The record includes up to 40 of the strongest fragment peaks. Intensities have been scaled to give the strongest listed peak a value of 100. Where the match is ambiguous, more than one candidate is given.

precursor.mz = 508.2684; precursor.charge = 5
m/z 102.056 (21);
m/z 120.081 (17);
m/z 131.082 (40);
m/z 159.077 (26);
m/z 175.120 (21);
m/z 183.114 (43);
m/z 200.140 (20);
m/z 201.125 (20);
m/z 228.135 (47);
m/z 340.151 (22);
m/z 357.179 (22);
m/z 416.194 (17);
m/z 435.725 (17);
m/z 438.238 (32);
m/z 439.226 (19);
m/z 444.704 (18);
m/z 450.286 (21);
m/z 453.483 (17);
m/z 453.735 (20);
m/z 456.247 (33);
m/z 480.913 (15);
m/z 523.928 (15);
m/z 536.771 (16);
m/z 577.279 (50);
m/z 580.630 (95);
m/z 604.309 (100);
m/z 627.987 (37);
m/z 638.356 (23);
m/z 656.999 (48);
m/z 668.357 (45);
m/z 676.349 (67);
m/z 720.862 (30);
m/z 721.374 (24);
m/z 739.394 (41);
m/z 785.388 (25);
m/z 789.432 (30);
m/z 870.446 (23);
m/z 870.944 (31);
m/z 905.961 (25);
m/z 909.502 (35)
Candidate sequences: {"QVEVLSAAGLEHQHEGLASMFKR": "99%"}
Mods: none
Formula: C110H177N33O34S
Mass error: +7.9 ppm
Cleavages seen: 14 of 22
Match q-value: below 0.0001
Organism: Acididesulfobacillus acetoxydans
Precursor neutral mass: 2536.306 Da
Order not shown by the fragments: Q1-V2, G9-L10, H12-E15, G16-L17, S19-M20, F21-K22
Ions assigned:
mz,ion
175.120,y1 +R
450.286,y3 +FK
668.357,y5 +SM
739.394,y6 +A
909.502,y8 +GL
720.862,y12++
480.913,y12+++
785.388,y13++ +E
523.928,y13+++
870.446,y15++ +GL
580.630,y15+++
905.961,y16++ +A
604.309,y16+++
627.987,y17+++ +A
656.999,y18+++ +S
228.135,b2 +QV
357.179,b3 +E
456.247,b4 +V
340.151,b3-NH3
438.238,b4-H2O
638.356,b6-H2O
200.140,a2
131.082,internal SA-CO
159.077,internal SA
183.114,internal LS-H2O
201.125,internal LS
102.056,immonium E
120.081,immonium F
870.944,y15++ isotope

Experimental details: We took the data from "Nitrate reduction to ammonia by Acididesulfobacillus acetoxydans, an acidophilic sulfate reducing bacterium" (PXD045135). The sample was prepared from Acididesulfobacillus acetoxydans. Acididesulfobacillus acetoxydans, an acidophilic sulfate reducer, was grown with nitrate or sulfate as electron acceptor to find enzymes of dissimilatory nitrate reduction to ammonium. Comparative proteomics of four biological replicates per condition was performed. Experimental condition: strain: DSM 29876; material: cells; medium: anoxic basal medium with glycerol and yeast extract; time: mid-exponential phase; treatment: nitrate as electron acceptor (20 mM nitrate). Proteolysis was carried out with trypsin. Measured on Orbitrap Exploris 480 (HCD).